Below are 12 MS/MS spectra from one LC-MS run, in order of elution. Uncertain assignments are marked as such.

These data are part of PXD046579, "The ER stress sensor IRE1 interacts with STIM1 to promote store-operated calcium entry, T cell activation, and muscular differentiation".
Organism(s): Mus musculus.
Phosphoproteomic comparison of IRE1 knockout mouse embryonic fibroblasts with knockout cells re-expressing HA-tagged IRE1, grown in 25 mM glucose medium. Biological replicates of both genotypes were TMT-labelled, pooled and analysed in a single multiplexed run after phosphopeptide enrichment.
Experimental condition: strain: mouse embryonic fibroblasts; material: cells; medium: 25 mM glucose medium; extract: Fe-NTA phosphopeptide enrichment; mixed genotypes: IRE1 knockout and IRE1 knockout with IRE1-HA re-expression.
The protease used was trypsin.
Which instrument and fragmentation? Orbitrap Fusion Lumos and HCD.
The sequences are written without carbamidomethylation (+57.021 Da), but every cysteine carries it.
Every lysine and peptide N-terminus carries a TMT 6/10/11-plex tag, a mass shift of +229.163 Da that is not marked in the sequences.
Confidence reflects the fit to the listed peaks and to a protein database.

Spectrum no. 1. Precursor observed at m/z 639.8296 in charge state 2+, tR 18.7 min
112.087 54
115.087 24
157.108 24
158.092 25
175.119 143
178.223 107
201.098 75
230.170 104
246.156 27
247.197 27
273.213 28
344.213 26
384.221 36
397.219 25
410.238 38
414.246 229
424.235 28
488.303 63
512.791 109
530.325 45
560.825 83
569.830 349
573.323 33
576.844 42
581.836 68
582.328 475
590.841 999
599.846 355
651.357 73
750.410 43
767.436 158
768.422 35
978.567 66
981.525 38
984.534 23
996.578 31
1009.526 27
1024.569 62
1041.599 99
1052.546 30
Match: GSRPAS[+79.9663]PAAR
Assignment confidence: 90%
Modifications: phosphorylation on S6 | Matched intensity: 45% | Backbone bonds with an ion: 4 of 9 | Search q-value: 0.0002
Ion assignments:
590.841 prec-98^2
414.246 y4
767.436 b6-98
175.119 y1
230.170 intact tag
651.357 y7-98
112.087 Imm-R-17
530.325 b3
384.221 b6-98^2
246.156 y2
158.092 y1-17
397.219 y4-17
157.108 y1-18

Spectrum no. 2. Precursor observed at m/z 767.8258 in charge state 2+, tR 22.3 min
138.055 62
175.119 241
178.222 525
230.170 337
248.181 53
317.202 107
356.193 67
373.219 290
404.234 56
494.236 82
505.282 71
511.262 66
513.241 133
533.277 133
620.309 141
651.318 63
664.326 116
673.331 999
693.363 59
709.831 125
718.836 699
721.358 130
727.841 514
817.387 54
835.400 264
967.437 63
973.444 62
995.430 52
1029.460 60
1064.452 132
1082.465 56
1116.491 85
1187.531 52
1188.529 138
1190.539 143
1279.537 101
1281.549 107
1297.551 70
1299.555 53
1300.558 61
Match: SSESTNCS[+79.9663]PTR
Assignment confidence: 99%
Modifications: phosphorylation on S8 | Matched intensity: 44% | Backbone bonds with an ion: 9 of 10
Ion assignments:
718.836 prec-98^2
230.170 intact tag
373.219 y3
835.400 b6
175.119 y1
620.309 b4
533.277 b3
1064.452 b8-98
721.358 b5
317.202 b1
505.282 a3
356.193 y3-17
967.437 a7
693.363 a5
404.234 b2
817.387 b6-18
995.430 b7

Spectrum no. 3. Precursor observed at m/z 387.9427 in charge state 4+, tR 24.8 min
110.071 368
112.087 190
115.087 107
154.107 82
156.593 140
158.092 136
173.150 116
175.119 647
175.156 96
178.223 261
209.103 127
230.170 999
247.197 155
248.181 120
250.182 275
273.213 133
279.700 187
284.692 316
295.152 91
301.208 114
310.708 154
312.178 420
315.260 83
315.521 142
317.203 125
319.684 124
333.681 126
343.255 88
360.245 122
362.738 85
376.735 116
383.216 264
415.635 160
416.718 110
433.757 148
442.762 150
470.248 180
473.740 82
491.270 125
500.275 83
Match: LRS[+79.9663]PSNDSAHR
Assignment confidence: 95%
Modifications: phosphorylation on S3 | Matched intensity: 67% | Backbone bonds with an ion: 7 of 10 | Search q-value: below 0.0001
Ion assignments:
230.170 intact tag
175.119 y1
312.178 y2
110.071 Imm-H
284.692 b3-98^2
250.182 b2^2
383.216 y3
112.087 Imm-R-17
470.248 y4
433.757 b6-98^2
156.593 y2^2
158.092 y1-17
209.103 internal AH
333.681 b3^2
491.270 b7-98^2
376.735 b5-98^2
416.718 b5-18^2
295.152 y2-17
343.255 b1
315.260 a1
473.740 b6-18^2

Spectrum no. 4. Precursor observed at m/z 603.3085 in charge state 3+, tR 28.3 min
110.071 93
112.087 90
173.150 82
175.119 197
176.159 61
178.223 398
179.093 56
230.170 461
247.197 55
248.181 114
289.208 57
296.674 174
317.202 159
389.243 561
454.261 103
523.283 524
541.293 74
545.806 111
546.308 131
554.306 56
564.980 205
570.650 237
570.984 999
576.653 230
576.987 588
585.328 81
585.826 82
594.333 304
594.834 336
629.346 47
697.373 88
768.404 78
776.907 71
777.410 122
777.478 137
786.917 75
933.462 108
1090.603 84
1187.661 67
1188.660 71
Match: SHS[+79.9663]PPTDGTSKR
Assignment confidence: 99%
Modifications: phosphorylation on S3 | Matched intensity: 54% | Backbone bonds with an ion: 6 of 11 | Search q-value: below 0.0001
Ion assignments:
389.243 y5^2
523.283 b3-98
230.170 intact tag
594.834 y9^2 13C
594.333 y9^2
570.650 prec-98^3
175.119 y1
317.202 b1
777.478 y5
546.308 y8^2 13C
545.806 y8^2
933.462 b7-98
454.261 b2
110.071 Imm-H
112.087 Imm-R-17
697.373 y11-98^2
1090.603 y8
585.826 y9-18^2 13C
585.328 y9-18^2
1188.660 y9 13C
1187.661 y9
289.208 a1

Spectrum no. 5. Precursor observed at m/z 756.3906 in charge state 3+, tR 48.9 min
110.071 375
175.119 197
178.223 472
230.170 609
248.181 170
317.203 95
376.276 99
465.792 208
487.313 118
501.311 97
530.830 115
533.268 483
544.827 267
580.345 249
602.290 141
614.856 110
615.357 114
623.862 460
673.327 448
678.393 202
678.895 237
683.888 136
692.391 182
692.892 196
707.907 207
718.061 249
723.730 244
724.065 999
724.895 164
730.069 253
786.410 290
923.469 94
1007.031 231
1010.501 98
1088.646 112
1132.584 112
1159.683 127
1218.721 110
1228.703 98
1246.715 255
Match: KQAGSASASHLAS[+79.9663]PSSSR
Assignment confidence: 98%
Modifications: phosphorylation on S13 | Matched intensity: 59% | Backbone bonds with an ion: 8 of 17 | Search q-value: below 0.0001
Ion assignments:
230.170 intact tag
533.268 y5
623.862 b9^2
673.327 y7-98
110.071 Imm-H
786.410 y8-98
544.827 b7^2
1246.715 b9
580.345 b8^2
723.730 prec-98^3
465.792 b5^2
175.119 y1
692.892 b10^2 13C
692.391 b10^2
602.290 y6-98
1159.683 b8
615.357 b9-18^2 13C
1088.646 b7
1218.721 a9
614.856 b9-18^2
1228.703 b9-18
1010.501 y10-98
501.311 b6^2
923.469 y9-98

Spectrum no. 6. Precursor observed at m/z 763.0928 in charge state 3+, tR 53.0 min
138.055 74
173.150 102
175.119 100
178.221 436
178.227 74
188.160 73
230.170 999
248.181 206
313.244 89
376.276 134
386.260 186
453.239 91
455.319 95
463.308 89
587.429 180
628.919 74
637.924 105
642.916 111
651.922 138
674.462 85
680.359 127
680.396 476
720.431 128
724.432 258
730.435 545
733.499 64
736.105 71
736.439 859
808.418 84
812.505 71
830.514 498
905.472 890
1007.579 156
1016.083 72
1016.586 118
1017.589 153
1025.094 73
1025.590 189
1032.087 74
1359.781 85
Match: KSSS[+79.9663]PKPQGCSK
Assignment confidence: 95%
Modifications: phosphorylation on S4 | Matched intensity: 54% | Backbone bonds with an ion: 8 of 11 | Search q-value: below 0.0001
Ion assignments:
230.170 intact tag
905.472 y6
730.435 prec-98^3
830.514 b4-98
680.396 y8^2
587.429 b1
376.276 y1
680.359 y4
642.916 b6-98^2
455.319 internal PK
453.239 y6^2
463.308 y2
674.462 b2
1359.781 y8
808.418 y5
733.499 a3

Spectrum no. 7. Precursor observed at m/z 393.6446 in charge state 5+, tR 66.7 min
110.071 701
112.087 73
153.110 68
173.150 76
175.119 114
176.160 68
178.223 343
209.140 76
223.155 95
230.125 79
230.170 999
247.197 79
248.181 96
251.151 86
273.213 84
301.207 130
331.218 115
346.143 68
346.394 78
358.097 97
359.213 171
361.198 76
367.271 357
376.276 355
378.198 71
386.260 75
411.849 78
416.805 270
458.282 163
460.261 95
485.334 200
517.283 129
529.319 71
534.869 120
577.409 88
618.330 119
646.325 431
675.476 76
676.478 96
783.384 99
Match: ETGEHLVHVKK
Assignment confidence: 99%
Modifications: only the fixed ones | Matched intensity: 65% | Backbone bonds with an ion: 10 of 10 | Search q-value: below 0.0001
Ion assignments:
230.170 intact tag
110.071 Imm-H
646.325 b4
367.271 y2^2
376.276 y1
416.805 y3^2
485.334 y4^2
359.213 b1
517.283 b3
534.869 y5^2
618.330 a4
331.218 a1
783.384 b5
223.155 internal HL-28
460.261 b2
251.151 internal HL

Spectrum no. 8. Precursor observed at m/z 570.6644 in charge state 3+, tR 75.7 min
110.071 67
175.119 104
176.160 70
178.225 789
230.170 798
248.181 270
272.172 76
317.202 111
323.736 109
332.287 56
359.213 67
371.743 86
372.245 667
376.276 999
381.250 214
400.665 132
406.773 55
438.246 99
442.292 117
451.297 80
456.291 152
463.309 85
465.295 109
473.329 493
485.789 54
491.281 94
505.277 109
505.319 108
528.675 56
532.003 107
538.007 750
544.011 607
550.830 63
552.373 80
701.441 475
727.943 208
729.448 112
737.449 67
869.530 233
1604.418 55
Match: SKS[+79.9663]PAPVEK
Assignment confidence: 99%
Modifications: phosphorylation on S3 | Matched intensity: 49% | Backbone bonds with an ion: 5 of 8 | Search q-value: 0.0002
Ion assignments:
376.276 y1
230.170 intact tag
538.007 prec-98^3
372.245 b3-98^2
701.441 y4
869.530 y6
456.291 b5-98^2
317.202 b1
505.277 b5^2
505.319 y2

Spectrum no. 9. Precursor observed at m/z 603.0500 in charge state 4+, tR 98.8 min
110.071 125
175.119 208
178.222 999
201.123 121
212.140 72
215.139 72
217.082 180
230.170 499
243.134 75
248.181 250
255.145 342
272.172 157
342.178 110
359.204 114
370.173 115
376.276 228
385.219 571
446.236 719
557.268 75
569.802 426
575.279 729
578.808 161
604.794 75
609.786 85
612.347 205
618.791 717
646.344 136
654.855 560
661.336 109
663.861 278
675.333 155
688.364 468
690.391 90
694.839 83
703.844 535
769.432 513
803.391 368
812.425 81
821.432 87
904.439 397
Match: YRHT[+79.9663]PTGNLGVTDLESSPR
Assignment confidence: 99%
Modifications: phosphorylation on T4 | Matched intensity: 76% | Backbone bonds with an ion: 11 of 18 | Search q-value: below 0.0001
Ion assignments:
575.279 y5
446.236 y4
618.791 b8^2
385.219 b4-98^2
654.855 b10-98^2
703.844 b10^2
769.432 b4-98
230.170 intact tag
688.364 y6
569.802 b8-98^2
904.439 y8
803.391 y7
255.145 y2-17
175.119 y1
217.082 internal TD
272.172 y2
675.333 b9^2
110.071 Imm-H
201.123 internal VT
370.173 internal PTGN
359.204 y3
342.178 y3-17
609.786 b8-18^2
694.839 b10-18^2
812.425 b13-98^2
243.134 internal LE
557.268 y5-18
215.139 internal LE-28

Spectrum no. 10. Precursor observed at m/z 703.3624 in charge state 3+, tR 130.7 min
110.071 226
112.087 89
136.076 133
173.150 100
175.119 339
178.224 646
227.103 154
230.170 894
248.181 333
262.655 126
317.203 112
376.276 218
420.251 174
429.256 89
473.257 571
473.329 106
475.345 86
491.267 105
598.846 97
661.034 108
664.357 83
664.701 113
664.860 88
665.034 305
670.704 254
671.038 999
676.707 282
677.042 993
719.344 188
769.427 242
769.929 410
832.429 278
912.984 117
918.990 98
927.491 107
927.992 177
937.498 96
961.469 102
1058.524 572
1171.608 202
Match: SSS[+79.9663]PIRLPEISGGQTNR
Assignment confidence: 85%
Lower-ranked matches: SS[+79.9663]SPIRLPEISGGQTNR (prob. 10%)
These differ only in where the modification sits.
Modifications: phosphorylation on S3 | Matched intensity: 44% | Backbone bonds with an ion: 9 of 16 | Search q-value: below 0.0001
Ion assignments under the best match:
230.170 intact tag
1058.524 y10
473.257 b3-98
769.929 y14^2 13C
175.119 y1
832.429 y8
670.704 prec-98^3
769.427 y14^2
1171.608 y11
719.344 y7
420.251 b6-98^2
317.203 b1
961.469 y9
112.087 Imm-R-17
664.860 y12^2 13C
664.357 y12^2

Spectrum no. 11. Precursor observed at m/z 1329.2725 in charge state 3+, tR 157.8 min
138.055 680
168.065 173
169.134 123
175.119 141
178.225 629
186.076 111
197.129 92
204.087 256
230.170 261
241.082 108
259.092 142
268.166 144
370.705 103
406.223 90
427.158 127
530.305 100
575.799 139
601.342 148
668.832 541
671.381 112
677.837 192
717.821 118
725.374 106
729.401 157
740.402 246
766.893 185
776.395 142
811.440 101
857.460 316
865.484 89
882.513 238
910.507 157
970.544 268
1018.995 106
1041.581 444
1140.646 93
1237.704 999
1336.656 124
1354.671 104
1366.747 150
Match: RGNNS[+79.9663]AVGSNADLT[+79.9663]IEEDEEEEPVALQQAQQVR
Assignment confidence: 85%
Lower-ranked matches: RGNNS[+79.9663]AVGS[+79.9663]NADLTIEEDEEEEPVALQQAQQVR (prob. 5%)
These differ only in where the modification sits.
Modifications: phosphorylation on S5 and phosphorylation on T14 | Matched intensity: 57% | Backbone bonds with an ion: 11 of 32
Ion assignments under the best match:
1237.704 y11
1041.581 y9
857.460 y7
970.544 y8
230.170 intact tag
740.402 b5-98
677.837 b12-98^2
729.401 y6
910.507 b7-98
1366.747 y12
601.342 y5
268.166 internal PVA
259.092 internal EE
175.119 y1
169.134 internal PV-28
717.821 b12-18^2
671.381 b4
241.082 internal EE-18
1354.671 b12-98
370.705 b5-98^2
811.440 b6-98
530.305 y4
1140.646 y10
197.129 internal PV
406.223 b6-98^2

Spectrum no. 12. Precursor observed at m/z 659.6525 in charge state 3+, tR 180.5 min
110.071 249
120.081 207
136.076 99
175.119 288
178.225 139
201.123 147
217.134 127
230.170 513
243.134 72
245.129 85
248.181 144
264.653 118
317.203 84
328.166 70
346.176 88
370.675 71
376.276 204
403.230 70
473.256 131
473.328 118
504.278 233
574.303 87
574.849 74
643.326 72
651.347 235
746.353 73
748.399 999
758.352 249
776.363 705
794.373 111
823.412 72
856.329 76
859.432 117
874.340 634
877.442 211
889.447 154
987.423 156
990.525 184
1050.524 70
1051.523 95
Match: SS[+79.9663]STSDILEPFTVER
Assignment confidence: 45%
Lower-ranked matches: SSS[+79.9663]TSDILEPFTVER (prob. 40%); SSST[+79.9663]SDILEPFTVER (prob. 10%)
These differ only in where the modification sits.
Ion assignments under the best match:
748.399 y6
776.363 b6-98
874.340 b6
230.170 intact tag
175.119 y1
651.347 y5
504.278 y4
877.442 y7
120.081 Imm-F
990.525 y8
987.423 b7
889.447 b7-98
201.123 internal TV
473.256 b3-98
217.134 internal PF-28
859.432 y7-18
346.176 internal PFT
574.303 b4-98
245.129 internal PF
317.203 b1
856.329 b6-18
243.134 internal LE
328.166 internal PFT-18
403.230 y3